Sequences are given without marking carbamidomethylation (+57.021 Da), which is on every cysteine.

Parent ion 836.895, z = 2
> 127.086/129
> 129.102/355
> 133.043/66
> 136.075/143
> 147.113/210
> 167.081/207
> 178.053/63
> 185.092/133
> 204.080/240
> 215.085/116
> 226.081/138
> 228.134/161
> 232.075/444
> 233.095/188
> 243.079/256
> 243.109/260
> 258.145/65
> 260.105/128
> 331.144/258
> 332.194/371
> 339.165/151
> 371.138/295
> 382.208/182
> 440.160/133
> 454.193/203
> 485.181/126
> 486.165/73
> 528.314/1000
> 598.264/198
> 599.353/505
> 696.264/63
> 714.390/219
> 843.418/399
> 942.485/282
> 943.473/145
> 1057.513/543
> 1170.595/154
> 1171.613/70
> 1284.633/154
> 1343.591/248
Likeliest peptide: EMQNLDVEDAPVGQK - 99%
Mods: none
Chemical formula: C69H113N19O27S
Backbone bonds with an ion: 10 of 14
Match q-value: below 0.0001
From protein: PDZ and LIM domain protein Zasp (DPMN_030917, A0A9D4RIS3)
Position in protein: 227-241
Observed mass: 1671.775 Da
Residues whose order the peaks leave open: E1-Q3, P11-V12, G13-Q14
Matched peaks: {"528.314": "y5+", "1057.513": "y10+", "599.353": "y6+", "843.418": "y8+", "332.194": "y3+", "129.102": "y1-H2O+", "371.138": "b3-H2O+", "942.485": "y9+", "243.109": "internal QN", "243.079": "b2-H2O+", "714.390": "y7+", "147.113": "y1+", "598.264": "b5-H2O+", "233.095": "a2+", "382.208": "internal PVGQ", "228.134": "internal NL", "1170.595": "y11+", "1284.633": "y12+", "260.105": "internal MQ", "485.181": "b4-H2O+", "486.165": "b4-NH3+", "258.145": "y2-NH3+"}

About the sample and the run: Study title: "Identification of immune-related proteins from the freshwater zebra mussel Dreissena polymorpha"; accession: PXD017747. Species: Dreissena polymorpha. Digestion of the proteins employed trypsin. The mass spectrometer was Q Exactive HF.